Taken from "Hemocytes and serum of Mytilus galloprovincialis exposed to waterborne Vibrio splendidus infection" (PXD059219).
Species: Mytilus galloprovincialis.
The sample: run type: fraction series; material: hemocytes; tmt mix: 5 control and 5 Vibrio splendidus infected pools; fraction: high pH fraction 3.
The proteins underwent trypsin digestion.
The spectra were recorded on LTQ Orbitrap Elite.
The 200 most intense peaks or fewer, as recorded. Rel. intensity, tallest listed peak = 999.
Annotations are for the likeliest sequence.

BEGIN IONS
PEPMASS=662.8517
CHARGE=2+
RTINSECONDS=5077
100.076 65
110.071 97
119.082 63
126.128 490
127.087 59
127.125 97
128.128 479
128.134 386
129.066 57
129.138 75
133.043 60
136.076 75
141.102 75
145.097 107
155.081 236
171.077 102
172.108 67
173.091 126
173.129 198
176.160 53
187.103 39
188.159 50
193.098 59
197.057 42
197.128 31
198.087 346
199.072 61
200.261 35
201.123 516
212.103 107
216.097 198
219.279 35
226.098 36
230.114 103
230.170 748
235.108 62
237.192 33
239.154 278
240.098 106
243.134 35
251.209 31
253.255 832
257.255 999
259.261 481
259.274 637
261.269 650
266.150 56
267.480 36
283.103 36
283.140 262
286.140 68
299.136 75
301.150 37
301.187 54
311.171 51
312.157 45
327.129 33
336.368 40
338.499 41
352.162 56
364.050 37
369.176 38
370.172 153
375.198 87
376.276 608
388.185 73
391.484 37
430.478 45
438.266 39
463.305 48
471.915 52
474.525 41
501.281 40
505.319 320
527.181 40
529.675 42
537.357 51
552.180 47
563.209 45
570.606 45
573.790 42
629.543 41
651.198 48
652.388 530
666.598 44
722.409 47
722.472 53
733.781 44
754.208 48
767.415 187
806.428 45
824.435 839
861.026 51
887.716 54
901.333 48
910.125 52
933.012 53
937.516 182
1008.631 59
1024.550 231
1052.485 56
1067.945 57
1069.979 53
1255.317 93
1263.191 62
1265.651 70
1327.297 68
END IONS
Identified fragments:
376.276: y1 +K[TMT6plex]
505.319: y2 +E
652.388: y3 +F
767.415: y4 +D
824.435: y5 +G
937.516: y6 +L
1024.550: y7 +S
173.091: b2 +AT
301.150: b3 +Q
388.185: b4 +S
806.428: y5-H2O
155.081: b2-H2O
283.140: b3-H2O
370.172: b4-H2O
145.097: a2
286.140: int. LGD
230.170: whole tag
126.128: reporter ion
127.125: reporter ion
128.128: reporter ion
128.134: reporter ion
129.138: reporter ion
First choice: ATQSLGDFEK[TMT6plex] (prob. 99%)
Modifications: a TMT 6/10/11-plex tag on K10
Calculated mass: 1323.6873 Da
Precursor error: +1.1 ppm
Explained intensity: 41%
Cleavages seen: 8 of 9
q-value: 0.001